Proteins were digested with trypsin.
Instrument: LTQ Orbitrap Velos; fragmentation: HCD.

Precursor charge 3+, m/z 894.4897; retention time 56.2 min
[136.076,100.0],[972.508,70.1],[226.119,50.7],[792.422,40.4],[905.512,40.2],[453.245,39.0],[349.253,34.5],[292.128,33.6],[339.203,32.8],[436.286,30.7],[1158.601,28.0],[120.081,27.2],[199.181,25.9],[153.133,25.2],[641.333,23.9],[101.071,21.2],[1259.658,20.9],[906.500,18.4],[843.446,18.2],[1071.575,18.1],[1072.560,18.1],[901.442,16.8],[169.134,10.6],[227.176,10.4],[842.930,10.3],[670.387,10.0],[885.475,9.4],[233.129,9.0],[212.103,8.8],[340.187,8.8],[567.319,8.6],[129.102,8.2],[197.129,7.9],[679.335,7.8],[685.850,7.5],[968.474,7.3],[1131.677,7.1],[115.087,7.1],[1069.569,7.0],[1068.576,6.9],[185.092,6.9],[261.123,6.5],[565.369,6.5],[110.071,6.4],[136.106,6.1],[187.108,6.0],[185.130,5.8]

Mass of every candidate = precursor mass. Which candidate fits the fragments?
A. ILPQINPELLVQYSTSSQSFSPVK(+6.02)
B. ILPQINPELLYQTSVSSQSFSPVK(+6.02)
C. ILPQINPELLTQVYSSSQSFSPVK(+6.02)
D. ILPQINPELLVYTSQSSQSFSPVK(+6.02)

ILPQINPELLYQTSVSSQSFSPVK(+6.02), candidate B. b and y ions matched in the spectrum: 10 for A, 13 for B, 10 for C and 10 for D.

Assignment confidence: 99%
Fragment assignments:
- 136.076: immonium Y
- 972.508: y9
- 226.119: int(PQ)
- 905.512: b8
- 453.245: int(PQIN)
- 349.253: y3
- 292.128: int(YQ)
- 339.203: int(LPQ)
- 436.286: y4
- 1158.601: y11
- 120.081: immonium F
- 199.181: a2
- 153.133: y1
- 101.071: immonium Q
- 1259.658: y12
- 1071.575: y10
- 169.134: int(PV-CO)
- 227.176: b2
- 670.387: y6
- 885.475: y8
- 212.103: int(NP)
- 340.187: int(PEL)
- 197.129: int(PV)
- 685.850: y13-NH3++
- 1131.677: b10
- 185.092: int(SP)
- 565.369: b5
- 136.106: y1-NH3
- 187.108: int(SV)